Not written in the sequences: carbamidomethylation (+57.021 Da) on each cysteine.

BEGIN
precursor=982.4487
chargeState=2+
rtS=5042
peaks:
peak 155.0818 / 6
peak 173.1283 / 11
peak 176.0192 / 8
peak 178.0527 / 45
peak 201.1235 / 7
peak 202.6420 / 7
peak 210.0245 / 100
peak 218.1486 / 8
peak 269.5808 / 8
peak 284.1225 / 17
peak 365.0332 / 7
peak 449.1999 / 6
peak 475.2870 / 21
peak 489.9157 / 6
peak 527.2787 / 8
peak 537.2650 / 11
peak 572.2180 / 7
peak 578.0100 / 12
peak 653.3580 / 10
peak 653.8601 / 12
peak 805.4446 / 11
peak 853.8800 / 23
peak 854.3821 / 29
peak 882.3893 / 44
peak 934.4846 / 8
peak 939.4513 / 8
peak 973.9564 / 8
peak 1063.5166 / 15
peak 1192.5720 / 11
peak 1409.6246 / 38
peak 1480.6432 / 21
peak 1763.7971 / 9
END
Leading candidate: SIGPEAGCEEEGSSVSGLAK (prob. 99%)
Molecular formula: C79H130N22O34S
Explained intensity: 54%
Backbone bonds with an ion: 10 of 19
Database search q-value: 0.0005
From protein: Clustered mitochondria protein homolog (Cluh, Q5SW19)
Location: 658-677
Neutral mass: 1962.883 Da
Order not shown by the fragments: S1-I2, P4-E5, G7-C8, G12-V15, S16-L18, A19-K20
Peak assignments: y18^2 882.39, y14 1409.62, y17^2 M+1 854.38, y17^2 853.88, y15 1480.64, y5 475.29, internal-GPE 284.12, y11 1063.52, b6-H2O 537.27, y12 1192.57, y9 805.44, a2 173.13, y18 1763.80, y2 218.15, y10 934.48, b2 201.12, internal-GP 155.08

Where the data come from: The study's record names Homo sapiens and Mus musculus. Digestion of the proteins employed trypsin. Measurements were performed with Q Exactive as the instrument.